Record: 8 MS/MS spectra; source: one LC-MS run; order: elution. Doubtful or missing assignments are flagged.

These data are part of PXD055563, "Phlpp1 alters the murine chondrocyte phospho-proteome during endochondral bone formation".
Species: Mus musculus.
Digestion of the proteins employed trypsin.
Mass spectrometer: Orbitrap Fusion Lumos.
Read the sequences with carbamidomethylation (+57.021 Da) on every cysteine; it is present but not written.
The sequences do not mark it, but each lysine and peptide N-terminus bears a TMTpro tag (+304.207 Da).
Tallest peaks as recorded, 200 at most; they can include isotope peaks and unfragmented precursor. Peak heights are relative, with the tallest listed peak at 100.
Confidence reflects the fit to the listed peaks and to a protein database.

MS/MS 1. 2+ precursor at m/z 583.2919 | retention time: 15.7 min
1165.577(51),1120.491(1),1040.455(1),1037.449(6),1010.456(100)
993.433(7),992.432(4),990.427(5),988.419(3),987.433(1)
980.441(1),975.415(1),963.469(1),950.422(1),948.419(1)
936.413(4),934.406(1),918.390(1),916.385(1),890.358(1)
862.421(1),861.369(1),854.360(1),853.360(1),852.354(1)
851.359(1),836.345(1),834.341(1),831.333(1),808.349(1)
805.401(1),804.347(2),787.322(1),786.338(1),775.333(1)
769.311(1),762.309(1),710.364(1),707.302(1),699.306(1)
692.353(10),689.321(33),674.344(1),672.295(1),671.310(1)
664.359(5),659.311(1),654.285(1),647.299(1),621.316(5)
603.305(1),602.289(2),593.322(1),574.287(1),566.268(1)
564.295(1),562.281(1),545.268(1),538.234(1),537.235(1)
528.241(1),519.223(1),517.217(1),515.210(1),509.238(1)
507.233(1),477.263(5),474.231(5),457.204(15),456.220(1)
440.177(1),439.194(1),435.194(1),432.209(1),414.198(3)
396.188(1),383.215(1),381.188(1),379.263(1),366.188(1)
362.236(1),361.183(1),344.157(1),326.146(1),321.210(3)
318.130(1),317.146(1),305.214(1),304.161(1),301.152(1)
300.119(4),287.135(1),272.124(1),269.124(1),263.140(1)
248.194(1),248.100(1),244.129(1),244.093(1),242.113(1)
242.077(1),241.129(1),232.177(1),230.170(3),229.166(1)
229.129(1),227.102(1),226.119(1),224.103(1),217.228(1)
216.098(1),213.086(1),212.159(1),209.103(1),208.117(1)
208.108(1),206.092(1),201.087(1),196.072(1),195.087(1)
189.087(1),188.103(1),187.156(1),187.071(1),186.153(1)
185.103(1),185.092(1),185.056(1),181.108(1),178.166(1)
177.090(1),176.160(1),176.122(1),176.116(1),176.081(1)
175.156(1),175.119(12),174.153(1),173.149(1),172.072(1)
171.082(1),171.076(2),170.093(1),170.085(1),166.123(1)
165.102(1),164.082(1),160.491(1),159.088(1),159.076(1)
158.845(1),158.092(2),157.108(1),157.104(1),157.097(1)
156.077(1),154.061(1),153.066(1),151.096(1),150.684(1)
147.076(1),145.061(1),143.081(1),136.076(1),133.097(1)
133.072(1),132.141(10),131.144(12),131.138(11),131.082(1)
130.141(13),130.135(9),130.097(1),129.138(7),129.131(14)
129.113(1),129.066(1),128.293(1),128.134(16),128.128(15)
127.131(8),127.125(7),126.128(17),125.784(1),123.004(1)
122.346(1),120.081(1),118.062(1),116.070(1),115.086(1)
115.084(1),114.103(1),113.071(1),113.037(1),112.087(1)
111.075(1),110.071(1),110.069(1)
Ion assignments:
175.119 y1
304.161 y2
361.183 y3
474.231 y4
545.268 y5
602.289 y6
689.321 y7
804.347 y8
362.236 b1
477.263 b2
564.295 b3
621.316 b4
692.353 b5
805.401 b6
862.421 b7
157.108 y1-18
158.092 y1-17
287.135 y2-17
344.157 y3-17
456.220 y4-18
457.204 y4-17
528.241 y5-17
671.310 y7-18
672.295 y7-17
786.338 y8-18
787.322 y8-17
603.305 b4-18
674.344 b5-18
593.322 a4
664.359 a5
574.287 p-18(2+)
1165.577 p
216.098 internal-SGA
242.113 internal-GAP[Oxidation]
300.119 internal-P[Oxidation]GE
112.087 imm. R-17
129.113 imm. R
305.214 whole tag
126.128 tag reporter
127.125 tag reporter
127.131 tag reporter
128.128 tag reporter
128.134 tag reporter
129.131 tag reporter
129.138 tag reporter
130.135 tag reporter
130.141 tag reporter
131.138 tag reporter
131.144 tag reporter
132.141 tag reporter
Best match: GDSGAP[Oxidation]GER
Match probability: 75%

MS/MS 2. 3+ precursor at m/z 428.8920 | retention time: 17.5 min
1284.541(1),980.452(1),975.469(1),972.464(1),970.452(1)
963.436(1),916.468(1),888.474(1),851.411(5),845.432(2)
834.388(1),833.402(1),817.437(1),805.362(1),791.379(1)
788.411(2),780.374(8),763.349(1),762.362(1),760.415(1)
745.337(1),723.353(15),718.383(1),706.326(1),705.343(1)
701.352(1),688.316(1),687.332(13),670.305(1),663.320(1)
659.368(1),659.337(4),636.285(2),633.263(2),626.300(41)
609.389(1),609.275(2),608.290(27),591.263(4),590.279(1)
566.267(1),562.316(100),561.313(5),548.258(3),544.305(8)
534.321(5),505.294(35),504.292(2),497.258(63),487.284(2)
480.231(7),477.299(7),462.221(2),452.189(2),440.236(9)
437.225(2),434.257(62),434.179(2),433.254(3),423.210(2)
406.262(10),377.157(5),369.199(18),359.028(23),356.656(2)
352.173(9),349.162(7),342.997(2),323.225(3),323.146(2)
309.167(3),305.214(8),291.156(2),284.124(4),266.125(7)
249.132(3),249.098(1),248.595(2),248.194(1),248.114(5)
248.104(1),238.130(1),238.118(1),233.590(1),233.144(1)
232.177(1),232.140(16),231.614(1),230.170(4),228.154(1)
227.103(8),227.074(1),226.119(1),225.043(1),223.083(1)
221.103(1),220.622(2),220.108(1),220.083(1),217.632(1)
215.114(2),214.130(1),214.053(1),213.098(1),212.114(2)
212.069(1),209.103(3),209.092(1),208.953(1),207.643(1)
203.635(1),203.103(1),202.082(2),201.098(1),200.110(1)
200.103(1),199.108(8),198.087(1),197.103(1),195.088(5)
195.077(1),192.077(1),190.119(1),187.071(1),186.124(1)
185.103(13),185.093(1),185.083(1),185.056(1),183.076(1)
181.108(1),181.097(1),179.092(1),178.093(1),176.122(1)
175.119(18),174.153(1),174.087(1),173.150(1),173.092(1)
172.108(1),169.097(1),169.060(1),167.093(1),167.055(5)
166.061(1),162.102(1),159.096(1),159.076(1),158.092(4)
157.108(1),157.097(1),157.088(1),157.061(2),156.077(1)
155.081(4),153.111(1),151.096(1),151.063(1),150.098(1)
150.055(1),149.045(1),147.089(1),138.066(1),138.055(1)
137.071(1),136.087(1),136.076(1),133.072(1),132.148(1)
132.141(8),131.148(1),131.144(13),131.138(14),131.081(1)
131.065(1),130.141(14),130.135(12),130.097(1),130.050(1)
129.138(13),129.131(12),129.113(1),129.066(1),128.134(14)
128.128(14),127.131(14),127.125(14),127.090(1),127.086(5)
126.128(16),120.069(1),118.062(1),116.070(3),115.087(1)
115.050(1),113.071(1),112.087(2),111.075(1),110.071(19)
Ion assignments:
175.119 y1
232.140 y2
369.199 y3
185.103 y3(2+)
440.236 y4
220.622 y4(2+)
497.258 y5
249.132 y5(2+)
626.300 y6
723.353 y7
780.374 y8
851.411 y9
434.257 b1
505.294 b2
562.316 b3
659.368 b4
788.411 b5
845.432 b6
916.468 b7
157.108 y1-18
158.092 y1-17
214.130 y2-18
215.114 y2-17
352.173 y3-17
480.231 y5-17
608.290 y6-18
609.275 y6-17
705.343 y7-18
706.326 y7-17
762.362 y8-18
763.349 y8-17
833.402 y9-18
834.388 y9-17
487.284 b2-18
544.305 b3-18
406.262 a1
477.299 a2
534.321 a3
760.415 a5
817.437 a6
888.474 a7
127.086 internal-GP-28
129.066 internal-AG
155.081 internal-GP
159.076 internal-EG-28
167.093 internal-HG-28
169.060 internal-EG-18
181.108 internal-AH-28
187.071 internal-EG
195.088 internal-HG
199.108 internal-PE-28
209.092 internal-PE-18
209.103 internal-AH
226.119 internal-AGP
227.103 internal-PE
266.125 internal-GAH
284.124 internal-GPE
323.146 internal-GAHG
110.071 imm. H
112.087 imm. R-17
129.113 imm. R
305.214 whole tag
126.128 tag reporter
127.125 tag reporter
127.131 tag reporter
128.128 tag reporter
128.134 tag reporter
129.131 tag reporter
129.138 tag reporter
130.135 tag reporter
130.141 tag reporter
131.138 tag reporter
131.144 tag reporter
131.148 tag reporter
132.141 tag reporter
132.148 tag reporter
111.075 imm. H isotope
159.096 y1-17 isotope
176.122 y1 isotope
200.110 internal-PE-28 isotope
233.144 y2 isotope
Best match: EAGPEGAHGR
Match probability: 99%

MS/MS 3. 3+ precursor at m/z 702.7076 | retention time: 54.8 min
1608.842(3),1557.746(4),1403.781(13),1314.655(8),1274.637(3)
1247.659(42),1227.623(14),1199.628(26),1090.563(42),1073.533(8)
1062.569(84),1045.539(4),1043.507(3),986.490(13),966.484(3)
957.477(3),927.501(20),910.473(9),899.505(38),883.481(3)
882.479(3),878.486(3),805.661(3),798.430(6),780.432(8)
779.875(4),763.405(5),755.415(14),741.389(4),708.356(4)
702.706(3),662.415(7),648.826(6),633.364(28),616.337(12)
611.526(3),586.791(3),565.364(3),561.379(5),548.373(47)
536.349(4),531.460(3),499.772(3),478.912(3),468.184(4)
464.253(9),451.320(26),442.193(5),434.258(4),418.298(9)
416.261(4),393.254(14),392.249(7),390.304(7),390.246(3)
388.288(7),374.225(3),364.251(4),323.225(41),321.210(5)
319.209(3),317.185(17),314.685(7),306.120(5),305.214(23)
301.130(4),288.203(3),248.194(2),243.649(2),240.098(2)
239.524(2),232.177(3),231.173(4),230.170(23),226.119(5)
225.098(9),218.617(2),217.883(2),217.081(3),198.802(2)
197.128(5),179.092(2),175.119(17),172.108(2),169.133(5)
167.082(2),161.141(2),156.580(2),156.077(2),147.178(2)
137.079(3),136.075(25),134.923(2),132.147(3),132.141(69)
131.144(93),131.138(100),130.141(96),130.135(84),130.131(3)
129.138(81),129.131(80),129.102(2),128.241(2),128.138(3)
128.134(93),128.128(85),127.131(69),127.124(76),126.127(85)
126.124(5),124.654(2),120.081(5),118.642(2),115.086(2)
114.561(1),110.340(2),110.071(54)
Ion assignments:
451.320 y1
548.373 y2
662.415 y3
878.486 y5
633.364 b3
317.185 b3(2+)
780.432 b4
927.501 b5
464.253 b5(2+)
1090.563 b6
1227.623 b7
1314.655 b8
1557.746 b10
616.337 b3-17
763.405 b4-17
910.473 b5-17
1073.533 b6-17
648.826 b8-18(2+)
899.505 a5
1062.569 a6
1199.628 a7
468.184 internal-HSEN
110.071 imm. H
120.081 imm. F
136.075 imm. Y
305.214 whole tag
126.124 tag reporter
126.127 tag reporter
127.124 tag reporter
127.131 tag reporter
128.128 tag reporter
128.134 tag reporter
128.138 tag reporter
129.131 tag reporter
129.138 tag reporter
130.131 tag reporter
130.135 tag reporter
130.141 tag reporter
131.138 tag reporter
131.144 tag reporter
132.141 tag reporter
132.147 tag reporter
137.079 imm. Y isotope
Best match: RGDFFYHSENPK selected as M+1
Match probability: 99%

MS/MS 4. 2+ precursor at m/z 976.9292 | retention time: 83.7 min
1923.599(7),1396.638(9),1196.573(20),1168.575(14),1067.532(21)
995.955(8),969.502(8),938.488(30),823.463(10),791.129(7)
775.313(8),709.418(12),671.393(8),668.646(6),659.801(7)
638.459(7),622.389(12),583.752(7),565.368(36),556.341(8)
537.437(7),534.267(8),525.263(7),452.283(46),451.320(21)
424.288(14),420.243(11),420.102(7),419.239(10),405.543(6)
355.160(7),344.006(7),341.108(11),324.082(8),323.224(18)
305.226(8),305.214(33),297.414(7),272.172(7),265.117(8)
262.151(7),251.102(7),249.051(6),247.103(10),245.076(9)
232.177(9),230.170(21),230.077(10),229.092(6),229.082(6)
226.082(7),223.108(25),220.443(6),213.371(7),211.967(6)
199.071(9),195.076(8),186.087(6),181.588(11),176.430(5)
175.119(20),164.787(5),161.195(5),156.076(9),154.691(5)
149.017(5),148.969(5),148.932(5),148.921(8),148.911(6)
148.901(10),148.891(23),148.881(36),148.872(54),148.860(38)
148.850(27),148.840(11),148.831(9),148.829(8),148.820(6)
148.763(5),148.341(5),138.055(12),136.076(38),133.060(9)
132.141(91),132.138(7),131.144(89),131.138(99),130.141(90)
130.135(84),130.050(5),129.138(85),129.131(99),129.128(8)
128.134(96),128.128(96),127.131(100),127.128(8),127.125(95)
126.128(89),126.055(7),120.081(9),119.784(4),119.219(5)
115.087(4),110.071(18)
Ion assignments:
247.103 y2
452.283 b1
565.368 b2
622.389 b3
709.418 b4
823.463 b5
938.488 b6
1067.532 b7
1196.573 b8
229.092 y2-18
230.077 y2-17
1396.638 b10-18
424.288 a1
1168.575 a8
120.081 imm. F
136.076 imm. Y
305.214 whole tag
126.128 tag reporter
127.125 tag reporter
127.128 tag reporter
127.131 tag reporter
128.128 tag reporter
128.134 tag reporter
129.128 tag reporter
129.131 tag reporter
129.138 tag reporter
130.135 tag reporter
130.141 tag reporter
131.138 tag reporter
131.144 tag reporter
132.138 tag reporter
132.141 tag reporter
Best match: FLGSNDEEMSYENN
Match probability: 99%

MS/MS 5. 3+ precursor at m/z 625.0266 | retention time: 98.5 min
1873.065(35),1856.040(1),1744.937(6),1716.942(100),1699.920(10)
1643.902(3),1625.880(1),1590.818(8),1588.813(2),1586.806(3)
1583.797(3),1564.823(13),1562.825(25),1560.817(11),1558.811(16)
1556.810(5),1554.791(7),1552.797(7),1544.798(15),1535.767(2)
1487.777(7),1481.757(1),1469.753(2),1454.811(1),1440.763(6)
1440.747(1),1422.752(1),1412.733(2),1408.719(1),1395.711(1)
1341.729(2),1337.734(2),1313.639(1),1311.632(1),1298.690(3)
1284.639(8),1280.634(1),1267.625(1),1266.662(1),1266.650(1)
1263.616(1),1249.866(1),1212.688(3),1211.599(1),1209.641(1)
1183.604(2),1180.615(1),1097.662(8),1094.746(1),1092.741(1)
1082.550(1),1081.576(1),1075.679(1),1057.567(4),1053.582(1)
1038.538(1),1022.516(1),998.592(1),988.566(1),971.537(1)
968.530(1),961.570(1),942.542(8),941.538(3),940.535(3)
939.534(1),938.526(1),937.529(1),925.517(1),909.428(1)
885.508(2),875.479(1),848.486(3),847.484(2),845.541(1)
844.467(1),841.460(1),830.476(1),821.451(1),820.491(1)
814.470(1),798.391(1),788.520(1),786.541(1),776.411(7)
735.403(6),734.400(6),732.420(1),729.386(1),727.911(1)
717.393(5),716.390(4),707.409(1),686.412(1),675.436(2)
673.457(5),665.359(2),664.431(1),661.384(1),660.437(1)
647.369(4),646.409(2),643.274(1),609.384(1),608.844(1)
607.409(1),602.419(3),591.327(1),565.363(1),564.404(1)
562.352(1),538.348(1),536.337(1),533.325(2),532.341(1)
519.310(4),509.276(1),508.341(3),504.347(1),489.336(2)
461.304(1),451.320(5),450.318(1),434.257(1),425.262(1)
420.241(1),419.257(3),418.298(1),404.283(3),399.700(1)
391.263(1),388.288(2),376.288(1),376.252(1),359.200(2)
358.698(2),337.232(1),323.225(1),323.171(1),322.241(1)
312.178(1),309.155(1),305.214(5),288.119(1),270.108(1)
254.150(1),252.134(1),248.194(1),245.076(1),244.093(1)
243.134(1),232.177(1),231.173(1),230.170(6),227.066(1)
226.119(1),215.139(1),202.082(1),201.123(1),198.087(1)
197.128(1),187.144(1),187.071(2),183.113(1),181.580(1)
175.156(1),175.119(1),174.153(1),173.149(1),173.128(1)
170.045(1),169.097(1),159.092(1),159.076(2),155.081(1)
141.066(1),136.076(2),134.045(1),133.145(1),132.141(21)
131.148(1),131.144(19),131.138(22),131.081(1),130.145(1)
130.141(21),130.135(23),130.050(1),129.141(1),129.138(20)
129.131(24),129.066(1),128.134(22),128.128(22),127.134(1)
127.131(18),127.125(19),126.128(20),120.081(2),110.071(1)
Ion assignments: none
Best match: no confident match

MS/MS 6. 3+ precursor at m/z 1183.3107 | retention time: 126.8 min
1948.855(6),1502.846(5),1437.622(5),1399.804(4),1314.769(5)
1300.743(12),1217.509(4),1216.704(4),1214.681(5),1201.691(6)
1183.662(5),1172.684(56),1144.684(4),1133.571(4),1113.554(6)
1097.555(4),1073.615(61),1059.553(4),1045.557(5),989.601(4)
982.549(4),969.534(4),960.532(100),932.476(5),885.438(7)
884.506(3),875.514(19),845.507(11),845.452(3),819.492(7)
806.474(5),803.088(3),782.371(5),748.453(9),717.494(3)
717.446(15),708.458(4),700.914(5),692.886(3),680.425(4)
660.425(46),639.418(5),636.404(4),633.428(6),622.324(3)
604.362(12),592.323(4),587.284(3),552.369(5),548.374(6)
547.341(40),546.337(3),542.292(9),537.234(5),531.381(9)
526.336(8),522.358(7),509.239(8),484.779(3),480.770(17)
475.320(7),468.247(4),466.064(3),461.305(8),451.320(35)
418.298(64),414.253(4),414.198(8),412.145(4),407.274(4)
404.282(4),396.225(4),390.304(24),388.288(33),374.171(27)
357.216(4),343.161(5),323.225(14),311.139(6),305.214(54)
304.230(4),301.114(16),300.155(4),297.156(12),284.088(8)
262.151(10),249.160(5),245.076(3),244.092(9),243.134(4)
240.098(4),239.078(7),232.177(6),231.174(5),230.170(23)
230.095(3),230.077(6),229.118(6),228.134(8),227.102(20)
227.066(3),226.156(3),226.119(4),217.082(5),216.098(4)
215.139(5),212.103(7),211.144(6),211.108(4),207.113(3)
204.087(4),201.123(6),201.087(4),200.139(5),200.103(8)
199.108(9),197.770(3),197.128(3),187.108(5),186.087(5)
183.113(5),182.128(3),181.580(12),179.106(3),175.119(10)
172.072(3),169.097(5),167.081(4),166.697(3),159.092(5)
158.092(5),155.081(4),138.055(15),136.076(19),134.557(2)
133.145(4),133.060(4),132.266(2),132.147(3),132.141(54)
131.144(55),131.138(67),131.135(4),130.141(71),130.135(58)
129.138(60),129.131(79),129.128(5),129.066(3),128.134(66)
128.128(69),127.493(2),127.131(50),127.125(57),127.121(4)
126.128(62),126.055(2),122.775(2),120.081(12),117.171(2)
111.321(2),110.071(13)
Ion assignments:
782.371 y6
1214.681 y7
418.298 b1
547.341 b2
660.425 b3
717.446 b4
845.507 b5
960.532 b6
1073.615 b7
1172.684 b8
1300.743 b9
1399.804 b10
228.134 y2-18
229.118 y2-17
390.304 a1
1144.684 a8
300.155 internal-EIG
301.114 internal-GQD
357.216 internal-VSVA
374.171 internal-PEF
414.198 internal-IGQD
537.234 internal-PEFY
633.428 internal-TVK
748.453 internal-DTVK
806.474 internal-KPEF
120.081 imm. F
136.076 imm. Y
305.214 whole tag
126.128 tag reporter
127.121 tag reporter
127.125 tag reporter
127.131 tag reporter
128.128 tag reporter
128.134 tag reporter
129.128 tag reporter
129.131 tag reporter
129.138 tag reporter
130.135 tag reporter
130.141 tag reporter
131.135 tag reporter
131.138 tag reporter
131.144 tag reporter
132.141 tag reporter
132.147 tag reporter
133.145 tag reporter
Best match: LEIGQDLVQVSVAQYADTVKPEFYLN
Match probability: 90%

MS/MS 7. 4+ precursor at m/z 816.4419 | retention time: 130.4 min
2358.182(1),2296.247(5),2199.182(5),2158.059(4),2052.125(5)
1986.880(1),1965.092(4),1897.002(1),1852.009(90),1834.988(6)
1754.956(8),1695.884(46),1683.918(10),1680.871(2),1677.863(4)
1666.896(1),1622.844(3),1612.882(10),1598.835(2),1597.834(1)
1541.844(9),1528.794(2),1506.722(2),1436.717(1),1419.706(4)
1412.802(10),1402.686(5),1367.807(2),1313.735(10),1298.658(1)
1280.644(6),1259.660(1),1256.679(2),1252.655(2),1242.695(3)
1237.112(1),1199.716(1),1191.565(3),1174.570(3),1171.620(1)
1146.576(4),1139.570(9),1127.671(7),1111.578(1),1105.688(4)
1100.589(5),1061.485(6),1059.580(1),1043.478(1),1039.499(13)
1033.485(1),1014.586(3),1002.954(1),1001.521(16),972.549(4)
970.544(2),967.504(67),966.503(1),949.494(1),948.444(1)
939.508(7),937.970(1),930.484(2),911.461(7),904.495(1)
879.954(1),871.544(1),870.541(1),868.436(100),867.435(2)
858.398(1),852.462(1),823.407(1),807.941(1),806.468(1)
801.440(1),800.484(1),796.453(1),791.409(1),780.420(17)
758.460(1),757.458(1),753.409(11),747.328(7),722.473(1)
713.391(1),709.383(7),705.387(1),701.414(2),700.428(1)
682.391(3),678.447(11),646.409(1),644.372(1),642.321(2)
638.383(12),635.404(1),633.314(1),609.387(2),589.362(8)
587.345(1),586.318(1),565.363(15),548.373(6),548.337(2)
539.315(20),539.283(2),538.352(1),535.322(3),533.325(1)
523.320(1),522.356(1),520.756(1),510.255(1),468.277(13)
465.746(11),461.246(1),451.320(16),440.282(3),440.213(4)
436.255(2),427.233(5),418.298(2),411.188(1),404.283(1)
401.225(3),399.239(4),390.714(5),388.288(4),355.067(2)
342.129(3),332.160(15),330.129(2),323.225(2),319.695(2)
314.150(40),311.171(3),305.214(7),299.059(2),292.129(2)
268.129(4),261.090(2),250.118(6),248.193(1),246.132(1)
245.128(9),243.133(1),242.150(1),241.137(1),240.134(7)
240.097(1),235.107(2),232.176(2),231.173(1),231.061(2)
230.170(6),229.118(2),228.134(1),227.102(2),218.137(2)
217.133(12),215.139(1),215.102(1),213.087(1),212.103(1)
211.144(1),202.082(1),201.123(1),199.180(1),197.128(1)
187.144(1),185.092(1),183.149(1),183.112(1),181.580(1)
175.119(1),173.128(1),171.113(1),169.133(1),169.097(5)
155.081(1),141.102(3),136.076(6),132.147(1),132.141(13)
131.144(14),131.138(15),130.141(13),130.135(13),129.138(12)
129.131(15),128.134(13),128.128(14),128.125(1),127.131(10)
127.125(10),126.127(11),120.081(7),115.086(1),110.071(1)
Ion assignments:
451.320 y1
565.363 y2
678.447 y3
1105.688 y7
1242.695 y8
1313.735 y9
1412.802 y10
1541.844 y11
1612.882 y12
1683.918 y13
1754.956 y14
1852.009 y15
1965.092 y16
2052.125 y17
2199.182 y18
2296.247 y19
468.277 b1
539.315 b2
638.383 b3
753.409 b4
868.436 b5
967.504 b6
1298.658 b9
2158.059 b18
2358.182 b20
548.337 y2-17
1666.896 y13-17
1834.988 y15-17
949.494 b6-18
1280.644 b9-18
440.282 a1
939.508 a6
141.102 internal-PA-28
169.097 internal-PA
169.133 internal-VP-28
171.113 internal-AV
173.128 internal-SI-28
183.112 internal-SI-18
183.149 internal-IP-28
197.128 internal-VP
201.123 internal-SI
202.082 internal-SN
211.144 internal-IP
215.102 internal-VD
217.133 internal-PF-28
228.134 internal-NI
229.118 internal-EV
231.061 internal-DD
235.107 internal-FS
240.134 internal-PAA
245.128 internal-PF
311.171 internal-PAAA
314.150 internal-PFS-18
330.129 internal-VDD
332.160 internal-PFS
440.213 internal-PAAAE
539.283 internal-PAAAEV
120.081 imm. F
136.076 imm. Y
305.214 whole tag
126.127 tag reporter
127.125 tag reporter
127.131 tag reporter
128.125 tag reporter
128.128 tag reporter
128.134 tag reporter
129.131 tag reporter
129.138 tag reporter
130.135 tag reporter
130.141 tag reporter
131.138 tag reporter
131.144 tag reporter
132.141 tag reporter
132.147 tag reporter
218.137 internal-PF-28 isotope
241.137 internal-PAA isotope
246.132 internal-PF isotope
Best match: YAVDDVPFSIPAAAEVADLSNIINK and a sodium ion in place of a proton (+21.982 Da), position not fixed by the fragments
Match probability: 90%

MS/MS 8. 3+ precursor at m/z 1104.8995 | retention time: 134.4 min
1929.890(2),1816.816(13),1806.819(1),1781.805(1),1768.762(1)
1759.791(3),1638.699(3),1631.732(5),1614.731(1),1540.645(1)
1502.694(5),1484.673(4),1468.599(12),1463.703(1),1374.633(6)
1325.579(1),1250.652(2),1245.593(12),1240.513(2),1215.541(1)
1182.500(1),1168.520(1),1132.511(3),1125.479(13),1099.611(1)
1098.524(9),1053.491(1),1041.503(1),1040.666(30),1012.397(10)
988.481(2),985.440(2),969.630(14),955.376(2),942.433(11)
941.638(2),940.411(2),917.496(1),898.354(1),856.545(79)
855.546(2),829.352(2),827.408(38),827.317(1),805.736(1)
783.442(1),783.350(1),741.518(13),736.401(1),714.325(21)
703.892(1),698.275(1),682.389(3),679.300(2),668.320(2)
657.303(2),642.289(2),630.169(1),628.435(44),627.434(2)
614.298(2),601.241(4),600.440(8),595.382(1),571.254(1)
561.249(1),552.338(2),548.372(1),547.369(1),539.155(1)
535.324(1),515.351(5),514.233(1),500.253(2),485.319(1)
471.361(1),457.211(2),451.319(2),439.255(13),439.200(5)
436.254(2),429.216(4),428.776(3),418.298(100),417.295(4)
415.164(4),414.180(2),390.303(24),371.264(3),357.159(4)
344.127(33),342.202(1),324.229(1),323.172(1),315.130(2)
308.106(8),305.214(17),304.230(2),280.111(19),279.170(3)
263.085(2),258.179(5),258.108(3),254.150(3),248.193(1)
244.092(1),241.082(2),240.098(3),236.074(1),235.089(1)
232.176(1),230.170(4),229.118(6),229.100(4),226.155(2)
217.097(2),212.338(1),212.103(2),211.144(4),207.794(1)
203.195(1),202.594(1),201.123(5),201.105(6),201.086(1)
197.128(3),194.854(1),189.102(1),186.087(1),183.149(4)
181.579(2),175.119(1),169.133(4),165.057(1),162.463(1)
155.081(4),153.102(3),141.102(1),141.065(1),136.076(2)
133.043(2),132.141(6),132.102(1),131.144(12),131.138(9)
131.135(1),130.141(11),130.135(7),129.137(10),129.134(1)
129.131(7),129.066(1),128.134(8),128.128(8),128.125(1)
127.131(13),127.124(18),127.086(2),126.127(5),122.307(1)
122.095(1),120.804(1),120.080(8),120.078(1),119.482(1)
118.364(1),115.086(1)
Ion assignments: none
Best match: none found